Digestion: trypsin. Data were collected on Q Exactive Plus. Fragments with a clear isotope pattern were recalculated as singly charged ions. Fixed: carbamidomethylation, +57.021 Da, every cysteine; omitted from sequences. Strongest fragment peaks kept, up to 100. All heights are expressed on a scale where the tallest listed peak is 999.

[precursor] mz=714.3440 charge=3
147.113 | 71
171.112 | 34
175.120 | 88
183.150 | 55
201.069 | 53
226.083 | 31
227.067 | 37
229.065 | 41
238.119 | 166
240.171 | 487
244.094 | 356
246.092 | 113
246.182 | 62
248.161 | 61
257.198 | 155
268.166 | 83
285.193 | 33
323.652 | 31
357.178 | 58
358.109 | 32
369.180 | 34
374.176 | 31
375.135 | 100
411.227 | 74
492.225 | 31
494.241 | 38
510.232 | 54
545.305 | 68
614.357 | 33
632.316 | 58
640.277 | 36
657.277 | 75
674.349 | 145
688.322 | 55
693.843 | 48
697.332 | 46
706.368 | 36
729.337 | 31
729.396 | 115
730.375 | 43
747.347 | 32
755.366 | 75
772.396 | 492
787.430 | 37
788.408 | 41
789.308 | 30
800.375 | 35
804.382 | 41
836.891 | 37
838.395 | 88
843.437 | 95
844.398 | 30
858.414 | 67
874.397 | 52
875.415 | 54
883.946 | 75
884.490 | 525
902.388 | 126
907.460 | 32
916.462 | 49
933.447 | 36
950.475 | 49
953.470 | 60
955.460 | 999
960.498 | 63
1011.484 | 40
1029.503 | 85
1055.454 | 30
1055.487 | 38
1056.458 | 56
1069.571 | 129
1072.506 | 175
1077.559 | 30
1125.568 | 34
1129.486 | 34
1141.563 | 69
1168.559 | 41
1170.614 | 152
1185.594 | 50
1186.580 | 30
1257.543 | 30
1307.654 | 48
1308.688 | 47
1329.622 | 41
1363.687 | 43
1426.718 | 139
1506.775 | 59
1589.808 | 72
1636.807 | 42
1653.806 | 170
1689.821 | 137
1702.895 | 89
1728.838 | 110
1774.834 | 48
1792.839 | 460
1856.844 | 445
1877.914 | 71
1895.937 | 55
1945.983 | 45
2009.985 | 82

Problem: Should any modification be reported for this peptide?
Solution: Yes. Modification list: oxidation on M5.

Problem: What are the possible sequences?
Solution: {"MNELM[Oxidation]AQHTGQPLEQIER": "99%"}

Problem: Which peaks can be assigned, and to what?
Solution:
175.120 → y1
545.305 → y4
674.349 → y5
787.430 → y6
884.490 → y7
1069.571 → y9
1170.614 → y10
1506.775 → y13
1653.806 → y14
883.946 → y15²⁺
1895.937 → y16
2009.985 → y17
246.092 → b2
375.135 → b3
1129.486 → b10
1257.543 → b11
1589.808 → y14-CH4SO
1702.895 → y15-CH4SO
1877.914 → y16-H2O
1945.983 → y17-CH4SO
229.065 → b2-NH3
358.109 → b3-NH3
357.178 → internal NEL

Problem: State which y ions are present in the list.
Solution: y1, y4, y5, y6, y7, y9, y10, y13, y14, y15, y16 and y17.

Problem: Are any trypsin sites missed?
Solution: No site was missed.

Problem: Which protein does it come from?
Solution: ATP-dependent Clp protease proteolytic subunit (clpP_2, A0A144NSL7), residues 163 to 180; number of other genes with the same peptide: 1.

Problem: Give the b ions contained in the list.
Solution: b2, b3, b10 and b11.